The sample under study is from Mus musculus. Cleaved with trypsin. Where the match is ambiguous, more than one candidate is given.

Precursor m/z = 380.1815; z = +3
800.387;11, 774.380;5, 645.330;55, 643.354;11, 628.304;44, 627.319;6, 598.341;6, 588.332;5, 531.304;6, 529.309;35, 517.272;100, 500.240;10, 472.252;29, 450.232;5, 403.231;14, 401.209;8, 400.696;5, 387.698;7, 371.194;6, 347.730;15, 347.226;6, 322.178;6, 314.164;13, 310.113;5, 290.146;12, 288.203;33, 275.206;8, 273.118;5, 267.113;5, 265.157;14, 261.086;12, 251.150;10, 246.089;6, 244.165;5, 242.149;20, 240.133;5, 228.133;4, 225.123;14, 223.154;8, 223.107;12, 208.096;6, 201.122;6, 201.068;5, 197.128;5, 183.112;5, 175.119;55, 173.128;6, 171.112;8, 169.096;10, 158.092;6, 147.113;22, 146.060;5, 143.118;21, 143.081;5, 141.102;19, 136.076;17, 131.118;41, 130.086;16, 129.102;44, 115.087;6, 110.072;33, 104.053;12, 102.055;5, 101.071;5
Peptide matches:
- NSYMNPERK: secure
Mods: none | Formula: C47H75N15O16S | Theoretical neutral mass: 1137.5237 Da | Error: -0.9 ppm | Share of listed intensity explained: 21% | Bonds covered: 4 of 8 | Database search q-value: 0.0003 | Order not shown by the fragments: N1-Y3, P6-R8
Annotated peaks: 147.113 [y1 +K], 529.309 [y4 +PER], 265.157 [y4(2+)], 643.354 [y5 +N], 322.178 [y5(2+)], 774.380 [y6 +M], 387.698 [y6(2+)], 129.102 [y1-18], 130.086 [y1-17], 102.055 [immonium E], 104.053 [immonium M], 136.076 [immonium Y]